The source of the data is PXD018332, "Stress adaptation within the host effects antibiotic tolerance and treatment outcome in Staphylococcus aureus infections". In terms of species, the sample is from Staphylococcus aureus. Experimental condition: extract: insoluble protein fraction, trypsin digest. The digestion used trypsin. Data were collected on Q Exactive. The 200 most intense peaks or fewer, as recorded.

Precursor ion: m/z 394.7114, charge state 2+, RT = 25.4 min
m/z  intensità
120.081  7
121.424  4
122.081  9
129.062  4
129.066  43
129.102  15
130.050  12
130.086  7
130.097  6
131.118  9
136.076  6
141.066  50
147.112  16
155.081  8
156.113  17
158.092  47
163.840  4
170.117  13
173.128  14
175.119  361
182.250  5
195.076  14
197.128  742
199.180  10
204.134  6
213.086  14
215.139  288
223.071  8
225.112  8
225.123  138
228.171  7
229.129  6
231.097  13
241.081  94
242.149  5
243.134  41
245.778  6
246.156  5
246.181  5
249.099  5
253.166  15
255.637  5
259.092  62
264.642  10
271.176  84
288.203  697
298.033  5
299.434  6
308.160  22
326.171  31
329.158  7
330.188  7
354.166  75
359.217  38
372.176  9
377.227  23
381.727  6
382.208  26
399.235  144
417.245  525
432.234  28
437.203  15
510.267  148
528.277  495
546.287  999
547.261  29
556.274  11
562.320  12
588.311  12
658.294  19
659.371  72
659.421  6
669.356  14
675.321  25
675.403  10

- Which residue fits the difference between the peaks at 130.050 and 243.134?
  That is a gap of 113.084, so it matches leucine or isoleucine (L/I) (residue mass 113.084).

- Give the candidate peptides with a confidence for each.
  [+42.0106]-SIEVGNK (prob. 0.99)

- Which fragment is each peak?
  y(1)-18 at 129.102; b(1) at 130.050; y(1)-17 at 130.086; y(1) at 147.112; a(2) at 215.139; b(2)-18 at 225.123; b(2) at 243.134; y(5)-18(2+) at 264.642; y(6)(2+) at 330.188; b(3)-18 at 354.166; b(3) at 372.176; y(4)-18 at 399.235; y(4) at 417.245; y(5)-18 at 528.277; y(5) at 546.287; y(6) at 659.371

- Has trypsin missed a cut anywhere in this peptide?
  No site was missed.